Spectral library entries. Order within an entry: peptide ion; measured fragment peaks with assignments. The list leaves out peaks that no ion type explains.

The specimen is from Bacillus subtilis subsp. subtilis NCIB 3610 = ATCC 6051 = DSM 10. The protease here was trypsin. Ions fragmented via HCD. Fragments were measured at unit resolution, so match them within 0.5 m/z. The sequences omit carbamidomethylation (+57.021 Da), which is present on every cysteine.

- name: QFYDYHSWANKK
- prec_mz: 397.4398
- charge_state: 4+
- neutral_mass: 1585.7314
MZ,rel_int,label
258.14,41,y2-NH3 or b2-H2O
275.22,36,y2
345.42,62,y8+++
367.35,25,y6++
388.97,68,y3
436.06,100,y7++
460.20,44,y4
517.58,50,y8++
536.11,66,b4-H2O
537.24,29,b4-H2O iso1
575.03,99,y9++
646.23,19,y5
656.66,29,b10++ or y10++
733.29,46,y6
734.32,18,y6 iso1
END
P(correct): 99%

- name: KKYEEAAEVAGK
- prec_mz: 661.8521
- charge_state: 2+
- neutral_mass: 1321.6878
MZ,rel_int,label
204.10,89,y2
240.09,19,b2-NH3
257.23,48,b2
275.23,77,y3
374.23,48,y4
403.12,27,b3-NH3
420.14,19,b3
574.15,19,y6
598.21,100,y11++
903.39,29,y9
949.43,21,b8
1049.49,38,y10-NH3
1066.38,51,y10
END
P(correct): 99%